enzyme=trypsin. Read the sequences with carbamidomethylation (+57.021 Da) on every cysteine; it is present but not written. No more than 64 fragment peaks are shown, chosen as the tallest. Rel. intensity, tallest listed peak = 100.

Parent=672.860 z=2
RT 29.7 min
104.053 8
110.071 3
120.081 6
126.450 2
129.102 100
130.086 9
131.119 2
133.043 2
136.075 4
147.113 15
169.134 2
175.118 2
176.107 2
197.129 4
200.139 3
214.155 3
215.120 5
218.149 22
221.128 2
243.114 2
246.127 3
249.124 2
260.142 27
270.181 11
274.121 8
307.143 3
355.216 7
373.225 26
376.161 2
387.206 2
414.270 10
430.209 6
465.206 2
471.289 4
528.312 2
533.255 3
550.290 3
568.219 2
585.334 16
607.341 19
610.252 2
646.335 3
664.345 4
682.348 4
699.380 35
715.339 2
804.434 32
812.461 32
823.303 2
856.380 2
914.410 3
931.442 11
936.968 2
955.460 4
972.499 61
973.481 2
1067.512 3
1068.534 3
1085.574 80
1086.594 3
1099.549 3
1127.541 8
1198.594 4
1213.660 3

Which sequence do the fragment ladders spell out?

The precursor sits at m/z 672.860 with charge 2+, so the neutral mass is 1343.705 Da.

We read the y series from the C-terminus, starting from water plus a proton (19.018):
y1 147.113: +128.095 = K
y2 218.149: +71.036 = A
y4 414.270: +196.121 = a gap that could be P + V
y5 471.289: +57.019 = G
y6 528.312: +57.023 = G
y7 585.334: +57.022 = G
y8 699.380: +114.046 = N
y9 812.461: +113.081 = L/I
y10 972.499: +160.038 = C(+57.02)
y11 1085.574: +113.075 = L/I
y12 1213.660: +128.086 = K
Last y ion to whole peptide (MH+): 131.05 = M

b series (read from the N-terminus; start 1.007, a proton):
b2 260.142: +259.135 = a gap that could be K + M
b3 373.225: +113.083 = L/I
b4 533.255: +160.030 = C(+57.02)
b5 646.335: +113.080 = L/I
b 931.442: +285.107 = a gap (residues unknown)
b 1198.594: +267.152 = a gap (residues unknown)
Gap between the last b ion and the whole peptide (MH+, less water): 128.11 = K

Combined: MKLCLNGGG(196.121 Da)AK. These steps give only the mass of each gap. Leu and Ile weigh the same, so both are written L.

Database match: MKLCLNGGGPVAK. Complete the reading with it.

196.121: PV, 196.121 by calculation
Peptide mass: 1343.705 Da (calculated).

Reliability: 99%
Peak annotations: 129.102 y1-H2O, 1085.574 y11, 972.499 y10, 699.380 y8, 812.461 y9, 260.142 b2, 373.225 b3, 218.149 y2, 607.341 y12^2, 585.334 y7, 147.113 y1, 931.442 b9, 414.270 y4, 130.086 y1-NH3, 104.053 imm. M, 274.121 internal LC, 355.216 b3-H2O, 197.129 internal PV, 471.289 y5, 682.348 y8-NH3, 1198.594 b12, 664.345 p-NH3^2, 955.460 y10-NH3, 1213.660 y12, 1068.534 y11-NH3, 533.255 b4, 200.139 y2-H2O, 246.127 internal LC-CO, 646.335 b5, 914.410 b9-NH3, 169.134 internal PV-CO, 133.043 imm. C(cam), 243.114 b2-NH3, 387.206 internal LCL, 528.312 y6